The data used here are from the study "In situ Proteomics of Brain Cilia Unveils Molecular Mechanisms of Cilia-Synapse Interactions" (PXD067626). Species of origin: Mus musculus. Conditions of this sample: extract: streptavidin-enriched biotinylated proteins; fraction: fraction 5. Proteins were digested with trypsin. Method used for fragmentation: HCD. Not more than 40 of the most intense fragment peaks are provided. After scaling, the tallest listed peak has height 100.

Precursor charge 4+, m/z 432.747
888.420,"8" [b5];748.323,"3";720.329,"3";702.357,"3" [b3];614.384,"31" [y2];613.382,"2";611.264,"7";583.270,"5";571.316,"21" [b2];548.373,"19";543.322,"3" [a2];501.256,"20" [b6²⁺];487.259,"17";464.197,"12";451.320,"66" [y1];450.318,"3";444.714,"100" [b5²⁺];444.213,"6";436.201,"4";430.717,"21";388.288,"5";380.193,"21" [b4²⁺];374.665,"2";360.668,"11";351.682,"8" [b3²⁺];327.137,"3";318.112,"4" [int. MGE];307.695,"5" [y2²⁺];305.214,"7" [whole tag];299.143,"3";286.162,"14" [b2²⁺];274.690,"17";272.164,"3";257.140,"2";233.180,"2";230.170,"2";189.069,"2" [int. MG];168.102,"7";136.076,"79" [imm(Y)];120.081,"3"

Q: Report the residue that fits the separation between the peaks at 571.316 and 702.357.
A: The spacing of 131.041 matches methionine (M), whose residue mass is 131.040.

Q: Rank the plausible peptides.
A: {"[TMTpro]-EHMGEILYK[TMTpro]": "high, 99%"}

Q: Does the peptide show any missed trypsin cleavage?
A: None.

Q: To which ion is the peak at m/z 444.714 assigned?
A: m/z 444.714, ion b5²⁺, the first 5 residues (EHMGE), charge 2+.

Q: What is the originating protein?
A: V-type proton ATPase catalytic subunit A (Atp6v1a, P50516), residues 572 to 580.